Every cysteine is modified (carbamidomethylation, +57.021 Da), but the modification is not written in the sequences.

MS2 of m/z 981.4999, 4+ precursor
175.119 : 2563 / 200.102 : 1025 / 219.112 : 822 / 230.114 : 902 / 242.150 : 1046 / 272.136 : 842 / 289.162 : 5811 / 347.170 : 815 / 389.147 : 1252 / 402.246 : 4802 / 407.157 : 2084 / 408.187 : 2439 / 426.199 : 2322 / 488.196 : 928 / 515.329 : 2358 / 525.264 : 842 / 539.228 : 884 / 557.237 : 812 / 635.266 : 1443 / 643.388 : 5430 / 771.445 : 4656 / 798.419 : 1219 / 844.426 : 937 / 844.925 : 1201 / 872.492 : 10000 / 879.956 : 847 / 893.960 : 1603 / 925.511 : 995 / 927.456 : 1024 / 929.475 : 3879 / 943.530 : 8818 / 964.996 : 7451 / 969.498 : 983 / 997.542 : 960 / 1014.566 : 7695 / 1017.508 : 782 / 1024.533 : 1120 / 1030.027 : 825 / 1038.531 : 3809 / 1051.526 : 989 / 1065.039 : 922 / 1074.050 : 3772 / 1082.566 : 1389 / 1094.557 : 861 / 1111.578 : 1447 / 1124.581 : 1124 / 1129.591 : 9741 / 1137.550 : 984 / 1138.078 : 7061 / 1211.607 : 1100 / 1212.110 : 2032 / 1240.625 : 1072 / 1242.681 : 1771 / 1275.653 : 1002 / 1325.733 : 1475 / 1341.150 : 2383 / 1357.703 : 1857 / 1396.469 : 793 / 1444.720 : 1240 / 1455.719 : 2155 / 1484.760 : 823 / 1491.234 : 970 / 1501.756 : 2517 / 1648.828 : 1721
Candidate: [-17.0265]-QVAGSMKLELAQYREVAAFAQFGSDLDAATQQLLNR - very high, 99%
Modifications: cyclisation to pyroglutamate on the N-terminus
Monoisotopic mass: 3921.9683 Da
Precursor error: +0.5 ppm
Matched intensity: 85%
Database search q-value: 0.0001
From protein: ATP synthase subunit alpha, mitochondrial (blw, P35381)
Protein positions: 427-462
Protein's organism: Drosophila melanogaster
Annotation:
- y1, 175.12
- y2, 289.16
- y3, 402.25
- y4, 515.33
- y5, 643.39
- y6, 771.45
- y7, 872.49
- y8, 943.53
- y9, 1014.57
- y10, 1129.59
- y11, 1242.68
- y12, 1357.70
- y14, 1501.76
- y15, 1648.83
- b5, 426.20
- b6, 557.24
- b8, 798.42
- b9, 927.46
- b11, 1111.58
- b15^2+, 844.43
- b16^2+, 893.96
- b17^2+, 929.48
- b18^2+, 965.00
- b19^2+, 1038.53
- b20^2+, 1074.05
- b21^2+, 1138.08
- b22^2+, 1211.61
- b25^2+, 1341.15
- y2-NH3, 272.14
- y8-H2O, 925.51
- y9-NH3, 997.54
- b5-H2O, 408.19
- b6-H2O, 539.23
- b11-NH3, 1094.56
- b20-H2O^2+, 1065.04
- internal-AQ, 200.10
- internal-AF, 219.11
- internal-TQ, 230.11
- internal-QL, 242.15
- internal-FAQ, 347.17
- internal-FGSD, 407.16
- b15^2+ isotope, 844.93
- b22^2+ isotope, 1212.11

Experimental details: The sample derives from Drosophila melanogaster. Experimental condition: material: ovary; genotype: transgenic Zucchini-TurboID; treatment: bait: Zucchini-TurboID; extract: streptavidin-enriched biotinylated peptides. Enzyme: trypsin. Fragmentation was carried out by HCD, with Orbitrap Eclipse as the instrument.